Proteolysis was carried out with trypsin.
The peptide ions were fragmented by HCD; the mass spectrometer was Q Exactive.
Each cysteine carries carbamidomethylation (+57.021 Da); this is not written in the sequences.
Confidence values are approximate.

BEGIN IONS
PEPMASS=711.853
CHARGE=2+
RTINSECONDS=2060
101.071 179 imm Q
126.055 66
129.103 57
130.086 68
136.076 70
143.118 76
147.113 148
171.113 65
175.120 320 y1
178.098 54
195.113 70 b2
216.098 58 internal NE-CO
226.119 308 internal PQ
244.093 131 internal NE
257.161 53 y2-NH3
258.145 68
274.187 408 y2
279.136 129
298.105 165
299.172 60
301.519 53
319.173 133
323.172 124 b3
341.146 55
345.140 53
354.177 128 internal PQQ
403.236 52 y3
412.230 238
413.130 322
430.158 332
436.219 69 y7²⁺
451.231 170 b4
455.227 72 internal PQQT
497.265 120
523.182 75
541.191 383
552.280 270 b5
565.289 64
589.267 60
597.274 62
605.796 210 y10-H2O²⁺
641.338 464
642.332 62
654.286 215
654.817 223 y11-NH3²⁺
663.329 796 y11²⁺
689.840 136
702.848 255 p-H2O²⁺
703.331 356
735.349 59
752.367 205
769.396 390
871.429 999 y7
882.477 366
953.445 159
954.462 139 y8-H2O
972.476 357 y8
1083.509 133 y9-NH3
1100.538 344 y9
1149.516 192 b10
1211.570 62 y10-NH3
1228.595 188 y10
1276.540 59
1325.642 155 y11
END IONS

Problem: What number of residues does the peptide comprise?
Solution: Residue count: 12.

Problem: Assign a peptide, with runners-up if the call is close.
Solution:
1. PPQQTPQNEEVR (secure)